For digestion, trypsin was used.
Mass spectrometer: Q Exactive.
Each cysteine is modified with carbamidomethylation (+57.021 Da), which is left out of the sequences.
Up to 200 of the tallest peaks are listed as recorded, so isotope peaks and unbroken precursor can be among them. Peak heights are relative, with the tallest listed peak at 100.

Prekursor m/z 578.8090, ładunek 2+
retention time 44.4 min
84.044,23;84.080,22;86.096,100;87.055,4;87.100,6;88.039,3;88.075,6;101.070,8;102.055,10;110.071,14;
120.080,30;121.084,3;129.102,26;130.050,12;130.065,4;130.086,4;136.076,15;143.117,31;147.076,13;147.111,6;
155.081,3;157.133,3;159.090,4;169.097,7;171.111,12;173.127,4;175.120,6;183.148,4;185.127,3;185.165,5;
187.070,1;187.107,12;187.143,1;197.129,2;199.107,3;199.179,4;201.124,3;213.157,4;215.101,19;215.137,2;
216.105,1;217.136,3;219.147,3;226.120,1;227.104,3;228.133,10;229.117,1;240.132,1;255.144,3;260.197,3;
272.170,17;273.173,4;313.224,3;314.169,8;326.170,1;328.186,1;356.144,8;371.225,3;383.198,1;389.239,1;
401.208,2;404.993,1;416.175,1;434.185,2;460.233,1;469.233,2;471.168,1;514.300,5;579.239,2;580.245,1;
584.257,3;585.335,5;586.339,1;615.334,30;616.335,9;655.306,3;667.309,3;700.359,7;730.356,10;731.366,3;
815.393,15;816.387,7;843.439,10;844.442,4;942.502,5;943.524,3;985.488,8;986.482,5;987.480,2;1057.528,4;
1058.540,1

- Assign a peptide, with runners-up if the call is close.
  VDVLDPEELK
ID confidence: high

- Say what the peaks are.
  84.04 [immonium E-H2O], 84.08 [immonium K-NH3], 86.10 [immonium L/I], 87.10 [immonium L/I isotope], 88.04 [immonium D], 102.06 [immonium E], 129.10 [y1-H2O+], 130.09 [y1-NH3+], 147.11 [y1+], 187.11 [a2+], 215.10 [b2+], 216.11 [b2+ isotope], 260.20 [y2+], 314.17 [b3+], 326.17 [int LDP], 328.19 [int DVL], 356.14 [int PEE], 371.23 [y3-H2O+], 389.24 [y3+], 471.17 [int DPEE], 615.33 [y5+], 616.34 [y5+ isotope], 730.36 [y6+], 731.37 [y6+ isotope], 843.44 [y7+], 844.44 [y7+ isotope], 942.50 [y8+], 1057.53 [y9+], 1058.54 [y9+ isotope]

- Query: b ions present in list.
  b2 and b3.

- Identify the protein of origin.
  Protein PBDC1 (Pbdc1, Q9D0B6), residues 84 to 93.

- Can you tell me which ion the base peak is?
  The ion immonium L/I gives the peak at m/z 86.096; it corresponds to the immonium ion of leucine or isoleucine.